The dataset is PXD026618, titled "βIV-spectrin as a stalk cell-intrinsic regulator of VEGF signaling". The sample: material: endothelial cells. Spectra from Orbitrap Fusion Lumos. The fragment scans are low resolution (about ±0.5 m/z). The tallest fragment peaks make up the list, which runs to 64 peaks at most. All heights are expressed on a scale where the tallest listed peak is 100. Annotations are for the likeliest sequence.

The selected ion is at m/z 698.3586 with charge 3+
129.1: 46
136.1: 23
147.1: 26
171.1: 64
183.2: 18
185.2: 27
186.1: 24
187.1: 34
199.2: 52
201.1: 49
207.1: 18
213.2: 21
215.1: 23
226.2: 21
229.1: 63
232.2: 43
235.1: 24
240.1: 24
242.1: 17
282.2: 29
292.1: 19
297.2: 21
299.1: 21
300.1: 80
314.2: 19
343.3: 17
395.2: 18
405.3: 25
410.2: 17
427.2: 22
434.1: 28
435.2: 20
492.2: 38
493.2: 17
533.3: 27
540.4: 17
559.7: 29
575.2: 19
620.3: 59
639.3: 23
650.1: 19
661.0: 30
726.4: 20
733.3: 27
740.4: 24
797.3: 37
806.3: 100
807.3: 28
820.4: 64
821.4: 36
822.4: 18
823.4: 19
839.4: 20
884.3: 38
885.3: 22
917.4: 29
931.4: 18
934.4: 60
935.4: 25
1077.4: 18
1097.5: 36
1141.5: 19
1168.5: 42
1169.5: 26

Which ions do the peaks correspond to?
300.1 b3+
171.1 a2+
199.2 b2+
129.1 y1-H2O+
884.3 y10+
492.2 y6+
797.3 y9+
282.2 b3-H2O+
147.1 y1+
405.3 y5+
740.4 y8+
639.3 y7+
885.3 y10+ iso1
726.4 b7+
839.4 b8+
1141.5 y12+
395.2 b4-H2O+
493.2 y6+ iso1

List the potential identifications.
1) VVTLQGQIIEQSGTM[+15.9949]SGGGSK [almost certain]